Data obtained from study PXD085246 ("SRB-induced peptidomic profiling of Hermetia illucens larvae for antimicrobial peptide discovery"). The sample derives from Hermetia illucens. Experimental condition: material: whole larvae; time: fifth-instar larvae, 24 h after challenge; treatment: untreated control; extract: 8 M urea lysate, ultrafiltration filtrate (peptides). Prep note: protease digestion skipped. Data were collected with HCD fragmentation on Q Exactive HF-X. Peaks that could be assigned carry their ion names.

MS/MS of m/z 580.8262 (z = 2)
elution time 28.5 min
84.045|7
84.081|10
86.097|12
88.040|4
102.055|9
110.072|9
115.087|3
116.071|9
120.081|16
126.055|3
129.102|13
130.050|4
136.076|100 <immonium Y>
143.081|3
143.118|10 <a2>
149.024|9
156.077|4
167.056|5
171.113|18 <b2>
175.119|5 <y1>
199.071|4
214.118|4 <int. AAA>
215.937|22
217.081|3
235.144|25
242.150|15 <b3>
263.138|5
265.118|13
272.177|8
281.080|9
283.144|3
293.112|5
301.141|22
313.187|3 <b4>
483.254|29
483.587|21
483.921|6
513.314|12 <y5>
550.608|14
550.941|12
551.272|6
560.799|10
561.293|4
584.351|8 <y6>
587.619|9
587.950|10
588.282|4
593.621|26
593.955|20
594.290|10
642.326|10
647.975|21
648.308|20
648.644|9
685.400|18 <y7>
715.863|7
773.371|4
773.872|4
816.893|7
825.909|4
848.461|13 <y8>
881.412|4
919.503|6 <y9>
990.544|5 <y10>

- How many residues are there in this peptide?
  12 residues long.

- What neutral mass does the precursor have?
  Taking the proton mass 1.00728 off the m/z and then multiplying by 2 gives 1159.638 Da.

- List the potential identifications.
  1. VAAAYTAPVAAR [confident]

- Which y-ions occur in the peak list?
  y1, y5, y6, y7, y8, y9 and y10.

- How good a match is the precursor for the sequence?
  The calculated m/z comes out at 580.8248, for an error of +2.5 ppm.

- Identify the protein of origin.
  Cuticle protein 16.5 (HERILL_LOCUS5705, A0A7R8UL81), residues 79 to 90; number of other genes with the same peptide: 2.